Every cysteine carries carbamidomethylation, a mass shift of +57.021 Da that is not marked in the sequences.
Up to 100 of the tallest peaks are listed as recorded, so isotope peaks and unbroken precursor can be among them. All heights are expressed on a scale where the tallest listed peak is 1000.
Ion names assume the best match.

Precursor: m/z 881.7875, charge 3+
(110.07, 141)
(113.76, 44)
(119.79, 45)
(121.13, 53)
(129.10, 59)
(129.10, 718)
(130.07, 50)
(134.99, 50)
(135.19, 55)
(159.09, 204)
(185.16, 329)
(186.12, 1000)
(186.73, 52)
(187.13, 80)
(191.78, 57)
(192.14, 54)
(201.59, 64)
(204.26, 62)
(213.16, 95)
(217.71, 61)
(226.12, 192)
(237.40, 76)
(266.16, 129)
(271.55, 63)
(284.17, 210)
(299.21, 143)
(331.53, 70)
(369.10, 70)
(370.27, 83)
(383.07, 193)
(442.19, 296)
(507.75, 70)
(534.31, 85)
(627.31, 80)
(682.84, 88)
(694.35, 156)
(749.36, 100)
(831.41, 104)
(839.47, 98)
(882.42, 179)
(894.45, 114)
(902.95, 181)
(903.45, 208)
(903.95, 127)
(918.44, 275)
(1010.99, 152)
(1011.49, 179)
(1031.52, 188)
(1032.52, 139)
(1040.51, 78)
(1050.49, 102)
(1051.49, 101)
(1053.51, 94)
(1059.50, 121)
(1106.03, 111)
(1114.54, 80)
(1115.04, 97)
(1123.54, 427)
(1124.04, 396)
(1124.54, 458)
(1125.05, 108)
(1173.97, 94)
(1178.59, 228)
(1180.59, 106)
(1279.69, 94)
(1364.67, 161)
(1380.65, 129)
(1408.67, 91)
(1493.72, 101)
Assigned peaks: [(284.17, "y2"), (534.31, "y4"), (694.35, "y5"), (831.41, "y6"), (918.44, "y7"), (1031.52, "y8"), (1178.59, "y9"), (1364.67, "y10"), (682.84, "y10 2+"), (1493.72, "y11"), (902.95, "y14 2+"), (1010.99, "y16 2+"), (1123.54, "y18 2+"), (213.16, "b2"), (839.47, "b8"), (1279.69, "b12"), (1180.59, "b20 2+"), (129.10, "y1-H2O"), (266.16, "y2-H2O"), (507.75, "y8-NH3 2+"), (894.45, "y14-NH3 2+"), (1114.54, "y18-H2O 2+"), (185.16, "a2"), (186.12, "int(GK)"), (226.12, "int(PQ)"), (299.21, "int(LGK)"), (442.19, "int(PQTD)"), (627.31, "int(PTLEW)"), (110.07, "imm H"), (159.09, "imm W"), (187.13, "int(GK) isotope"), (903.45, "y14 2+ isotope"), (903.95, "y14 2+ 2nd isotope"), (1011.49, "y16 2+ isotope"), (1032.52, "y8 isotope"), (1115.04, "y18-H2O 2+ isotope"), (1124.04, "y18 2+ isotope"), (1124.54, "y18 2+ 2nd isotope"), (1125.05, "y18 2+ 3rd isotope")]
Putative peptide: VLGKPQTDPTLEWFLSHCHIHK
ID confidence: 0.99
Runners-up: -
Formula: C121H183N33O32S
Share of listed intensity explained: 77%
Precursor neutral mass: 2642.341 Da
Stretches of unproven order: V1-L2, G3-K4, P5-Q6, T7-D8, P9-L11, H19-I20, H21-K22

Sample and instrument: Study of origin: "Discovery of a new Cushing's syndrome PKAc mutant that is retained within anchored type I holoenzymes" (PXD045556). The study covers Escherichia coli and Homo sapiens. Conditions of this sample: material: purified recombinant PKA catalytic subunit; genotype: wild type PKAc; method: nano-LC C18, Orbitrap Fusion, HCD DDA.